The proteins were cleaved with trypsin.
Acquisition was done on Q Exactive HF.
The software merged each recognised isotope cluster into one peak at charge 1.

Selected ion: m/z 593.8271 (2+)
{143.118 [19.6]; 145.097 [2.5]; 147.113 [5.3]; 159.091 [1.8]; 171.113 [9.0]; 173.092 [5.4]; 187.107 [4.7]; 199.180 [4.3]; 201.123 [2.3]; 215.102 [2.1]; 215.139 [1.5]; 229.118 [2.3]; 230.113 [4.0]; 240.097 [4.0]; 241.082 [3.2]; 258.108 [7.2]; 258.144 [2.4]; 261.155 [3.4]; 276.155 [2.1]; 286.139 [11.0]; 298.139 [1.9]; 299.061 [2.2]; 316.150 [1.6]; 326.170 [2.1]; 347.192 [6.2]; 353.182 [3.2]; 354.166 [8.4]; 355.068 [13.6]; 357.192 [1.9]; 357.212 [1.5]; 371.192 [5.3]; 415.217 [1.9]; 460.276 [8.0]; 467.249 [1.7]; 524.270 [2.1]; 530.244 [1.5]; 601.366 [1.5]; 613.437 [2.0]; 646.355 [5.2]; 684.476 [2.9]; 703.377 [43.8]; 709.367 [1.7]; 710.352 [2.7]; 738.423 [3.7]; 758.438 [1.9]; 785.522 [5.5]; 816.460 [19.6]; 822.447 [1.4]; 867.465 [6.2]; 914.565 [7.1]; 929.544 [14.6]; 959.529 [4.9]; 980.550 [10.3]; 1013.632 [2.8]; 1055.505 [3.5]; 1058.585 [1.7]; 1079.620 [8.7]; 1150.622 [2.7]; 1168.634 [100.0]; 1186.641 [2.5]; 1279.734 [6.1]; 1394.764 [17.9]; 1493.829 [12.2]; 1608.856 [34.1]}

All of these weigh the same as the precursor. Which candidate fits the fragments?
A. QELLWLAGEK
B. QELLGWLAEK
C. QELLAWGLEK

Candidate B: QELLGWLAEK. The b and y ion matches total 8 for A, 11 for B and 8 for C.

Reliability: 99%
Fragment assignments: y1 = 147.113 | immonium W = 159.091 | a2 = 230.113 | b2-H2O = 240.097 | b2-NH3 = 241.082 | b2 = 258.108 | y2-H2O = 258.144 | y2 = 276.155 | y3 = 347.192 | b3-H2O = 353.182 | b3-NH3 = 354.166 | LGW internal = 357.192 | b3 = 371.192 | y4 = 460.276 | b4-NH3 = 467.249 | b5-NH3 = 524.270 | y5 = 646.355 | y6 = 703.377 | b6-H2O = 709.367 | b6-NH3 = 710.352 | y7 = 816.460 | b7-H2O = 822.447 | y8 = 929.544 | y9 = 1058.585 | prec = 1186.641